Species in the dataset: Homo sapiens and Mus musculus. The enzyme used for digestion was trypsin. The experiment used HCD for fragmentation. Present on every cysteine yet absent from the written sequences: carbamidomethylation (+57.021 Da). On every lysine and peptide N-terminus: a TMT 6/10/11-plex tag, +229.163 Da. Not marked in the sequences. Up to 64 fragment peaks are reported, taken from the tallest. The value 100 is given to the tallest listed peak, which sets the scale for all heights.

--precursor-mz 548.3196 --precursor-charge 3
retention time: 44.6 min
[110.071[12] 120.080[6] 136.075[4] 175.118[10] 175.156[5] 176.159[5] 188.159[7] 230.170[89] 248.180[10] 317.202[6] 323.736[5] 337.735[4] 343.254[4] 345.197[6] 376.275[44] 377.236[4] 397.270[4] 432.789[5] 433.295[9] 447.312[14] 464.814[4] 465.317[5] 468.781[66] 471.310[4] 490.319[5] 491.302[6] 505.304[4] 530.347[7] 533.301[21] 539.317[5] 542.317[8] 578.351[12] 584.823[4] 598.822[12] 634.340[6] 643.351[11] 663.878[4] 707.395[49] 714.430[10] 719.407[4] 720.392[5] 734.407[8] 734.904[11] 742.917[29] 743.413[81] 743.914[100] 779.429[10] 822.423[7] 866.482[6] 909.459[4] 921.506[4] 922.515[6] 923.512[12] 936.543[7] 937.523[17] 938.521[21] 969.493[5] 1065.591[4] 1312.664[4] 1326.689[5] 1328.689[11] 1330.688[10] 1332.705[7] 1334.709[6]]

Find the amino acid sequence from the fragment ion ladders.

The precursor ion at m/z 548.3196 carries charge 3+, so its neutral mass is 1641.937 Da.

y fragments, read from the C-terminus, starting with one water and one proton (19.018):
y1 376.275: +357.257 = K(+229.16)
y2 447.312: +71.037 = A
y3 578.351: +131.039 = M
y4 707.395: +129.044 = E
y5 822.423: +115.028 = D
y6 969.493: +147.070 = F
Beyond the last y ion, up to the whole peptide (MH+): 673.45 = a gap that could be K(+229.16) + S, after taking off the terminal +229.16

Beginning at a proton (1.007), read the b ions from the N-terminus:
b1 317.202: +316.195 = S with the terminal +229.16
b? 1065.591: +748.389 = a gap, left open
From the end of the b ladder to the whole peptide (MH+, less water): 559.34 = a gap, left open

Given the precursor mass, the b ion at 317.202 and the y ion at 969.493 break bonds that are 357.26 apart: K(+229.16)

The match is SKFDEMAK (calculated mass 1641.937 Da).

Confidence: 0.99
Matched peaks: 376.275 y(1) | 447.312 y(2) | 578.351 y(3) | 707.395 y(4) | 822.423 y(5) | 969.493 y(6) | 663.878 y(7)^2 | 317.202 b(1) | 337.735 b(2)^2 | 468.781 b(4)^2 | 1065.591 b(5) | 533.301 b(5)^2 | 598.822 b(6)^2 | 634.340 b(7)^2 | 345.197 y(4)-H2O^2 | 542.317 precursor-H2O^3 | 120.080 Imm-F | 230.170 whole tag